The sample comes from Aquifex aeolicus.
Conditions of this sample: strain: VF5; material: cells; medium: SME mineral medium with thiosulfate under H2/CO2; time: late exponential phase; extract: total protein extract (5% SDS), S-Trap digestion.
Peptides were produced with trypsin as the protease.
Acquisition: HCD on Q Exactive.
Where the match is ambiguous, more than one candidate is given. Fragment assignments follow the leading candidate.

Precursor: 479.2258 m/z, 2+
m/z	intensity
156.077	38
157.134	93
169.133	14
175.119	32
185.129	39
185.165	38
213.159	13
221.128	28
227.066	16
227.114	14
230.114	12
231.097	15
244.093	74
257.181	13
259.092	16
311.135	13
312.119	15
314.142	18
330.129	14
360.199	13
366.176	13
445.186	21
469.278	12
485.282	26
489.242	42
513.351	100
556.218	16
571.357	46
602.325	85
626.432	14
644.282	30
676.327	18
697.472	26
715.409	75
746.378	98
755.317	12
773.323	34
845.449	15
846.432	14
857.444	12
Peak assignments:
ion	m/z
y1+	156.077
y2+	227.114
y4+	445.186
y6+	644.282
y7+	773.323
b2+	185.129
y5-NH3+	556.218
y7-H2O+	755.317
a2+	157.134
Suggested sequence: ALEAQMSAH 0.99
PTMs: none | Theoretical neutral mass: 956.4386 Da | Error: -1.6 ppm | Matched intensity: 24% | Cleavages seen: 5 of 8 | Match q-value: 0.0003 | Taxon: Aquifex aeolicus | Neutral mass: 956.437 Da